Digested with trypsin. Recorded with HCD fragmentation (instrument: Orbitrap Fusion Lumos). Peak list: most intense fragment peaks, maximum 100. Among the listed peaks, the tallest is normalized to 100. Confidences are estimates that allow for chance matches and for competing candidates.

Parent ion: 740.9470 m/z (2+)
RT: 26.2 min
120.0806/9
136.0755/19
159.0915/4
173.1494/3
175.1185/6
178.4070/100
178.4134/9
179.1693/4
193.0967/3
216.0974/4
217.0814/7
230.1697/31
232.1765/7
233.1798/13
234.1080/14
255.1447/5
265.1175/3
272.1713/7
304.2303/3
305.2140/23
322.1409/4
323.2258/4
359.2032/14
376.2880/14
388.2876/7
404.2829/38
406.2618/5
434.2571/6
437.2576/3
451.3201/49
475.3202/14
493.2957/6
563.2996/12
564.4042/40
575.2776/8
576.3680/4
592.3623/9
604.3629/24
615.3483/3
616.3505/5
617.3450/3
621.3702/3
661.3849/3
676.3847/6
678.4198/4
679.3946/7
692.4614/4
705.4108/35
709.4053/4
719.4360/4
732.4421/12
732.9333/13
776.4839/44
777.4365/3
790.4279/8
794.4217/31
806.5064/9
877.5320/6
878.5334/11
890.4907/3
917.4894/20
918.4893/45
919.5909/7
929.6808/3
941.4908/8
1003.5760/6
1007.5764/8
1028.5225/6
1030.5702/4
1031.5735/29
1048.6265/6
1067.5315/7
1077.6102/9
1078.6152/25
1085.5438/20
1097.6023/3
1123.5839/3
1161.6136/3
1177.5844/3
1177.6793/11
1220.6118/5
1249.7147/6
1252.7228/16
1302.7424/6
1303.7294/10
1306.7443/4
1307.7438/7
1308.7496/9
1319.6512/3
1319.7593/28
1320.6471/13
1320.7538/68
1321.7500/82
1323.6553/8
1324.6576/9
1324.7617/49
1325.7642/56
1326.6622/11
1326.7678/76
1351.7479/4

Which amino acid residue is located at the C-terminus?
That is lysine (K).

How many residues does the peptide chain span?
8 residues in total.

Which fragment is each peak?
305.2140 (cleaved tag), 376.2880 (a1+), 404.2829 (b1+), 451.3201 (y1+), 475.3202 (b2+), 564.4042 (y2+), 576.3680 (a3+), 604.3629 (b3+), 705.4108 (b4+), 776.4839 (y4+), 877.5320 (y5+), 917.4894 (b6+), 1030.5702 (b7+), 1077.6102 (y7+)

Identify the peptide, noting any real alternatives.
{"[+304.2071]-VAETPDIK[+304.2071]": "confident, 98%"}

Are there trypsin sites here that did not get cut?
Count: 0.